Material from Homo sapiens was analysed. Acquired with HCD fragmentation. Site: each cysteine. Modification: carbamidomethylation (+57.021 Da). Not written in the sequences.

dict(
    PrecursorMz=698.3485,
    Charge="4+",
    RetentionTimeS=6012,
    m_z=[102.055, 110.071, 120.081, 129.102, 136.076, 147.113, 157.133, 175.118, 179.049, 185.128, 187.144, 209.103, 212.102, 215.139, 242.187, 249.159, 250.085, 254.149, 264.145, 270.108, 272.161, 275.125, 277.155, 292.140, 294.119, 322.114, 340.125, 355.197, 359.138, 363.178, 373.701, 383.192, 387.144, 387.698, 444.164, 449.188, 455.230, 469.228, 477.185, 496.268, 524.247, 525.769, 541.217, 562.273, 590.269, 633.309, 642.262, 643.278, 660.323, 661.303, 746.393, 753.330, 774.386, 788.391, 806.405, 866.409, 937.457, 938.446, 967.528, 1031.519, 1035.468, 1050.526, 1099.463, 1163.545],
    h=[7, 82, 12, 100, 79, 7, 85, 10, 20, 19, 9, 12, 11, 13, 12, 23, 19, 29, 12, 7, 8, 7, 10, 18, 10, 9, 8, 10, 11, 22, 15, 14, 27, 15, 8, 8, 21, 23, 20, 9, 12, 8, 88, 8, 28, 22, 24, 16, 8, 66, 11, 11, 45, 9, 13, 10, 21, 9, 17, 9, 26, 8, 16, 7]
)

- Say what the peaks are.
  y5+ 541.22; a2+ 157.13; immonium H 110.07; immonium Y 136.08; b6+ 661.30; b7+ 774.39; b3-H2O+ 254.15; y3+ 387.14; y10-CH4SO+ 1035.47; y6+ 642.26; b8++ 469.23; int IY-CO 249.16; a6+ 633.31; int PGHA 363.18; b8+ 937.46; int SDHH 477.19; y1+ 179.05; b2+ 185.13; y2+ 250.09; int PGH 292.14; y10+ 1099.46; b7++ 387.70; int TL 215.14; y15++ 806.41; int HA 209.10; b5+ 524.25; int LK 242.19; a7+ 746.39; int PN 212.10; int PNM(+15.99) 359.14; int IY 277.16; int VTPG 355.20; int TL-CO 187.14; int SDH-H2O 322.11; int SDH 340.13; y4+ 444.16; b9+ 1050.53; b9++ 525.77; b12-H2O++ 660.32; b3+ 272.16; int HH 275.13; immonium E 102.06

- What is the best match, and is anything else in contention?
  ALSDHHIYLEGTLLKPNM(+15.99)VTPGHAC, confident

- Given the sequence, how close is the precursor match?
  The m/z calculates to 698.3480, so the error is +0.7 ppm.